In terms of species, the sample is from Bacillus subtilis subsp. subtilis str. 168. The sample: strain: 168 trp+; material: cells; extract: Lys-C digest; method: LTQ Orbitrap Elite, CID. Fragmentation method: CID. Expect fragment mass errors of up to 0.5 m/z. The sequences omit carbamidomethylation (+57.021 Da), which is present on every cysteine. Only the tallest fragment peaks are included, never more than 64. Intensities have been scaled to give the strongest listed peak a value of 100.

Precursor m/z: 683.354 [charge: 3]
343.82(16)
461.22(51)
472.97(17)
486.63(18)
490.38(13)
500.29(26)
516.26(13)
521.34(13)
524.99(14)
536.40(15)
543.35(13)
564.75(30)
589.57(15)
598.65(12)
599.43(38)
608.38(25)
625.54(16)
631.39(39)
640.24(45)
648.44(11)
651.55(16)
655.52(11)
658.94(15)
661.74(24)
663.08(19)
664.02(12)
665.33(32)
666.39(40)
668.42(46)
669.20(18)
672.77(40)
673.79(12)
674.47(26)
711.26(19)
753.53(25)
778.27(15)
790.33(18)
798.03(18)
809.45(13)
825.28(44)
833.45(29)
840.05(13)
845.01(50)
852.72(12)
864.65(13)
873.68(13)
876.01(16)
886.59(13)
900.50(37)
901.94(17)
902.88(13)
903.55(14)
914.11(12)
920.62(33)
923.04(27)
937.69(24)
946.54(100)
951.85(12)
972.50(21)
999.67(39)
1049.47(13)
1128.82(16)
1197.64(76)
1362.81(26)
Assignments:
- y7++, 343.82
- y9++ or y5, 461.22
- y6, 589.57
- y16+++ or b10-H2O++, 599.43
- b10++, 608.38
- y12++, 648.44
- b6, 753.53
- y8, 833.45
- b14++, 845.01
- b15-H2O++, 864.65
- b15++, 873.68
- b7, 900.50
- y9-NH3, 903.55
- b16-H2O++, 914.11
- y9, 920.62
- b16++, 923.04
- y17++, 946.54
- b17++, 951.85
- b8, 999.67
- b9, 1128.82
- b11, 1362.81
Proposed sequence: (carb)-IPDRVEFVESFPQTGVGK
How sure: 0.90
PTMs: carbamylation on the N-terminus | Monoisotopic mass: 2047.0375 Da | Bond coverage: 12 of 17 | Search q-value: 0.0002 | Stretches of unproven order: P2-E6, Q13-T14